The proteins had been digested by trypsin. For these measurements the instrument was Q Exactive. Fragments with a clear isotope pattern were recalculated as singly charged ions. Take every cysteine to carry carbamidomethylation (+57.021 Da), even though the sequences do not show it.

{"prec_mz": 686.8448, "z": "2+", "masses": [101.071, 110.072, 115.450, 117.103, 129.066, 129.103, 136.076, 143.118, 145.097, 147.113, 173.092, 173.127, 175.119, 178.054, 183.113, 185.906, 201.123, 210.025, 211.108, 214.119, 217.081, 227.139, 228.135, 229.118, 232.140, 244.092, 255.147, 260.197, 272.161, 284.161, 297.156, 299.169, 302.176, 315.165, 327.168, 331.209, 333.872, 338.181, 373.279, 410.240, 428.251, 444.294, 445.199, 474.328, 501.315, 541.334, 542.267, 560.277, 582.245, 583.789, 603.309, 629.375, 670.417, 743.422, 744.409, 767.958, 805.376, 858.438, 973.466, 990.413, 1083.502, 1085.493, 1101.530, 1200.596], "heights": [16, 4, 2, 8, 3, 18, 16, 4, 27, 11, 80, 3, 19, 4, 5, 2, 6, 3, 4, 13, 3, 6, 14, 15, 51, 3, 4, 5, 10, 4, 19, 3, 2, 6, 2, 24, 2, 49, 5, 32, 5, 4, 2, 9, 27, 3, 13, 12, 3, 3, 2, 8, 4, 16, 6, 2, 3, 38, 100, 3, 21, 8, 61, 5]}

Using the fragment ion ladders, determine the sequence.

In neutral form, the 2+ precursor at m/z 686.8448 has a mass of 1371.675 Da.

Reading the y ions from the C-terminus, with water plus a proton (19.018) as the start:
y1 175.119: +156.101 = R
y2 232.140: +57.021 = G
y3 331.209: +99.069 = V
y4 444.294: +113.085 = L/I
y5 501.315: +57.021 = G
y6 629.375: +128.060 = Q
y7 743.422: +114.047 = N
y8 858.438: +115.016 = D
y9 973.466: +115.028 = D
y10 1101.530: +128.064 = Q
y11 1200.596: +99.066 = V
Delta mass, final y ion to intact peptide (MH+): 172.09 = possibly A + T

The b ions, taken from the N-terminus, build up from a proton (1.007):
b2 173.092: +172.085 = possibly A + T
b3 272.161: +99.069 = V

So far the sequence reads (172.085 Da)VQDDNQGLVGR, with masses in place of the unread parts. Each L may be isoleucine.

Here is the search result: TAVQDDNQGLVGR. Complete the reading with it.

The gap of 172.085 is TA, calculated 172.085.
The peptide's calculated mass is 1371.674 Da.

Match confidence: 0.99
Annotated peaks:
101.071  Imm-Q
145.097  a_2
173.092  b_2
175.119  y_1
228.135  internal VQ
232.140  y_2
244.092  internal QD
272.161  b_3
299.169  internal AVQ
331.209  y_3
444.294  y_4
501.315  y_5
542.267  y_10-18(2+)
629.375  y_6
743.422  y_7
858.438  y_8
973.466  y_9
1101.530  y_10
1200.596  y_11